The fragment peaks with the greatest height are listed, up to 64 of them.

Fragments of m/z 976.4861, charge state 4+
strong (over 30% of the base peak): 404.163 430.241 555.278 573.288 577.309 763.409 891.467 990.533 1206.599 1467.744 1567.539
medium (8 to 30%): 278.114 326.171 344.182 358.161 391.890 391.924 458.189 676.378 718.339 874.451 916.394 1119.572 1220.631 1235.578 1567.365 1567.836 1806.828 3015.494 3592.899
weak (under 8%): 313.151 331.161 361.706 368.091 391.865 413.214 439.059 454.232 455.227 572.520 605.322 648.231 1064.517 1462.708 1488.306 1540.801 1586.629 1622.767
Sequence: (ac)-SLTQTYQSGQVTSLAVYNLPSSADETEVQSVFPSAR (90%)
Error: +7.6 ppm | Matched intensity: 59% | Cleavages seen: 12 of 35 | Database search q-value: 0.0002 | Residues the ladder does not order: S1-T3, Q4-T5, Y6-V11, T12-S21, S22-E25, P33-R36
Explained peaks: y4 (430.241); y5 (577.309); y7 (763.409); y8 (891.467); b5-H2O (555.278); y9 (990.533); b5 (573.288); b3-H2O (326.171); b3 (344.182); y6 (676.378); internal PSSAD (458.189); internal YN (278.114); y10 (1119.572); b6-H2O (718.339); b11 (1235.578); y11 (1220.631); y8-NH3 (874.451); y15 (1622.767); internal TQT (331.161); b4-H2O (454.232); internal TQT-H2O (313.151); y4-NH3 (413.214)

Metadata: Taxon: Schistosoma mansoni. The sample: material: esophageal fragment; time: adult, 45 days after mouse infection. Digestion: trypsin.